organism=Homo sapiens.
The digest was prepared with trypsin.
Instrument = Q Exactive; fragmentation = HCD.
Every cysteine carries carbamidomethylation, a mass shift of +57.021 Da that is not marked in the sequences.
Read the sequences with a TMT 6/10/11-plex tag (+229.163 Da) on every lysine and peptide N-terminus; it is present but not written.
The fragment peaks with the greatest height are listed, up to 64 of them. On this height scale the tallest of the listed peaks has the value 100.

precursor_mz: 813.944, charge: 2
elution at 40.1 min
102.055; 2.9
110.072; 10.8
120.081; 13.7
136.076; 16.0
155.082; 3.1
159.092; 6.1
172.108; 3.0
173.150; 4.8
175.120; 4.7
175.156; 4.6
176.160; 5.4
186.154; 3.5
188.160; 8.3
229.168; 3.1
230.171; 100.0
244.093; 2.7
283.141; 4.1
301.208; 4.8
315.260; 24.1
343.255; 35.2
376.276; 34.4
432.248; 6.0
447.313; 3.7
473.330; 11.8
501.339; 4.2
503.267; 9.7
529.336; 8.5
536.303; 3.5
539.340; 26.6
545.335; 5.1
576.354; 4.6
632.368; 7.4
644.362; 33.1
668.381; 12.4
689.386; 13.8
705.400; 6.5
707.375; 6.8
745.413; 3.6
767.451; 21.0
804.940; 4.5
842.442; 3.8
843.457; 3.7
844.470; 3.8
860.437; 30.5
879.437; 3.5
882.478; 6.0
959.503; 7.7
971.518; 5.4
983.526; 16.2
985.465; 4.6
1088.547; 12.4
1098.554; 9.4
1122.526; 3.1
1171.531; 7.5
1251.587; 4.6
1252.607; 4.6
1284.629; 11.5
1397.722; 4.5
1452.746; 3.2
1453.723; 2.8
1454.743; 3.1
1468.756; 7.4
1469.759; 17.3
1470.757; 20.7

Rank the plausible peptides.
LWDTDVEYK 99%

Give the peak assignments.
y(1) (376.276); y(2) (539.340); y(3) (668.381); y(4) (767.451); y(5) (882.478); y(6) (983.526); y(7) (1098.554); y(8) (1284.629); b(1) (343.255); b(2) (529.336); b(3) (644.362); b(4) (745.413); b(5) (860.437); b(6) (959.503); b(7) (1088.547); a(1) (315.260); a(2) (501.339); prec-H2O^2 (804.940); Imm-E (102.055); Imm-Y (136.076); Imm-W (159.092); tag ion (230.171)
Another precursor seems to contribute: FSGWYDADLSPAGHEEAK, 3+, precursor 813.41. Ions: y(2) (447.313); y(3) (576.354); y(4) (705.400); b(4) (707.375); b(6) (985.465); b(8) (1171.531)